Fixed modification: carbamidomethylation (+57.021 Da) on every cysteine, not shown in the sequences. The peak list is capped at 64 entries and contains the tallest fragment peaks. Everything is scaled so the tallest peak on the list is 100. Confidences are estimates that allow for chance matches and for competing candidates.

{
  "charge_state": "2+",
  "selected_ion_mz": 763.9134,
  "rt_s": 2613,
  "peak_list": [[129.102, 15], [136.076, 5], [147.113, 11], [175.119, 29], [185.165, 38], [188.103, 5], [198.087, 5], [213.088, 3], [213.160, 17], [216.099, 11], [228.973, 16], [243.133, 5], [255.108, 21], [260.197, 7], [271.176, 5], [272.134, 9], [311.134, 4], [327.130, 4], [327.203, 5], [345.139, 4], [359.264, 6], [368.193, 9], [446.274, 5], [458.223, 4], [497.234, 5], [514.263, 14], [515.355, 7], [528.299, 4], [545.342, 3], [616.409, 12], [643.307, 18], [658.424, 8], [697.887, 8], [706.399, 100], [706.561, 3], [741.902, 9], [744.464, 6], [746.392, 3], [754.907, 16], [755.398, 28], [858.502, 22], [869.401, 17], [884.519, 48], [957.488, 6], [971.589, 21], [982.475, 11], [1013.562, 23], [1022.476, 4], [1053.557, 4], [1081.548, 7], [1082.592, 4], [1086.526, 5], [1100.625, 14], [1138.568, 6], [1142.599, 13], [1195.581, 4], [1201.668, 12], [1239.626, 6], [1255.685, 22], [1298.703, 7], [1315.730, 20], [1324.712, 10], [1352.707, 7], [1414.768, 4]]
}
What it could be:
1. DRLEEPEIVGTIR (99%)
Modified residues: none; Chemical formula: C65H111N19O23; Theoretical neutral mass: 1525.8100 Da; Measured neutral mass: 1525.812 Da
Annotation: [(175.119, "y1"), (185.165, "internal-IV-CO"), (213.160, "internal-IV"), (243.133, "internal-LE"), (255.108, "b2-NH3"), (271.176, "y2-NH3"), (272.134, "b2"), (368.193, "b3-NH3"), (446.274, "y4"), (497.234, "b4-NH3"), (514.263, "b4"), (545.342, "y5"), (643.307, "b5"), (658.424, "y6"), (697.887, "y12-NH3 2+"), (706.399, "y12 2+"), (754.907, "prec-H2O 2+"), (755.398, "prec-NH3 2+"), (869.401, "b7"), (884.519, "y8"), (982.475, "b8"), (1013.562, "y9"), (1053.557, "a9"), (1081.548, "b9"), (1138.568, "b10"), (1142.599, "y10"), (1239.626, "b11"), (1255.685, "y11"), (1324.712, "a12"), (1352.707, "b12")]

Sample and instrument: The sample: organism: Metallosphaera javensis; material: whole cells; treatment: none (host monoculture). Cleaved with trypsin. Tandem mass spectra were obtained on Orbitrap Exploris 480 by means of HCD fragmentation.